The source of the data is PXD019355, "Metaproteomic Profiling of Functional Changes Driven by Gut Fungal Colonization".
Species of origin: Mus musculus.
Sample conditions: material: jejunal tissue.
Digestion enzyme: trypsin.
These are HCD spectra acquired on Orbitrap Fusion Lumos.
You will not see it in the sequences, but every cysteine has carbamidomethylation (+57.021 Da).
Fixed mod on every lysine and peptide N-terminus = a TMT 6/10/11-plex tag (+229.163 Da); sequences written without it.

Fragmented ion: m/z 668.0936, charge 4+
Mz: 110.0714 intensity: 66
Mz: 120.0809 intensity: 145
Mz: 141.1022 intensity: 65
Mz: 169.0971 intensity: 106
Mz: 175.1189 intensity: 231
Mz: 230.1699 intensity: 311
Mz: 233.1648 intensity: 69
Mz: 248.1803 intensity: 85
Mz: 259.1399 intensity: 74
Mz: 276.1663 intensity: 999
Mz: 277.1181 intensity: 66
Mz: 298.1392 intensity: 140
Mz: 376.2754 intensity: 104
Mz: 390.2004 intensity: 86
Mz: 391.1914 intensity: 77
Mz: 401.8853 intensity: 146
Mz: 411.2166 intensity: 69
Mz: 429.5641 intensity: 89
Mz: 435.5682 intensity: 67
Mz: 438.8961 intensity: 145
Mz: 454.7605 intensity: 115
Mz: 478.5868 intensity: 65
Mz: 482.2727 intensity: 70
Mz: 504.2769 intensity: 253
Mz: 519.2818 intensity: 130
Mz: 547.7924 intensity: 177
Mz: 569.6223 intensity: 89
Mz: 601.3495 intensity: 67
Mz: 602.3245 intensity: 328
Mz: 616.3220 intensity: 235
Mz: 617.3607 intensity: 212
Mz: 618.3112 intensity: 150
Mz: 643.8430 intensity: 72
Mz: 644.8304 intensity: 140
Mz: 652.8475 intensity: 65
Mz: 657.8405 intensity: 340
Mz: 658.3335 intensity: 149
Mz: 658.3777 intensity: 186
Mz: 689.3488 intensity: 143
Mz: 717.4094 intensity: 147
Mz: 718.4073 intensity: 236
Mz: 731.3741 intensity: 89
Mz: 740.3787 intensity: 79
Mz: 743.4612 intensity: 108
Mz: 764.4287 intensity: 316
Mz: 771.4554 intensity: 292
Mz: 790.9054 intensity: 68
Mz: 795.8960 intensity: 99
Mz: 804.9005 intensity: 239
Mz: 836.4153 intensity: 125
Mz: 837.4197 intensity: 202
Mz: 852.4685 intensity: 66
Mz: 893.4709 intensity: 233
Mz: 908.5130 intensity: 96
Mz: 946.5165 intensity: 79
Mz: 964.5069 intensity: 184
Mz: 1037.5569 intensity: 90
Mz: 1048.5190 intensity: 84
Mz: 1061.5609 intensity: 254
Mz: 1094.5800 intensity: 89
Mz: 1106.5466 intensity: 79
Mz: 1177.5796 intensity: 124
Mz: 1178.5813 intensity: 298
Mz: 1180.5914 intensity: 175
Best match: VSGQGLHEGHTFEPAEFIIDTR [very high, 99%]
Modifications: only the fixed ones | Molecular formula: C116[13C]4H182N31[15N]O37 | Precursor error: +0.2 ppm | Bonds covered: 17 of 21 | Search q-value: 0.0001 | Taxon: Mus musculus | Residues the ladder does not order: V1-Q4, T11-F12
What each peak is:
immonium H	110.0714
immonium F	120.0809
PA-CO internal	141.1022
PA internal	169.0971
y1	175.1189
cleaved tag	230.1699
y2-NH3	259.1399
y2	276.1663
FE internal	277.1181
EPA internal	298.1392
EFI internal	390.2004
y3	391.1914
b10+++	411.2166
b7++	454.7605
y4	504.2769
b8++	519.2818
b9++	547.7924
b4	601.3495
b10++	616.3220
y5	617.3607
b11-H2O++	657.8405
b11-NH3++	658.3335
b5	658.3777
b12-H2O++	731.3741
b12++	740.3787
a6	743.4612
y6	764.4287
b6	771.4554
b13-H2O++	795.8960
b13++	804.9005
y7	893.4709
b7	908.5130
y8	964.5069
b8	1037.5569
y9	1061.5609
b9	1094.5800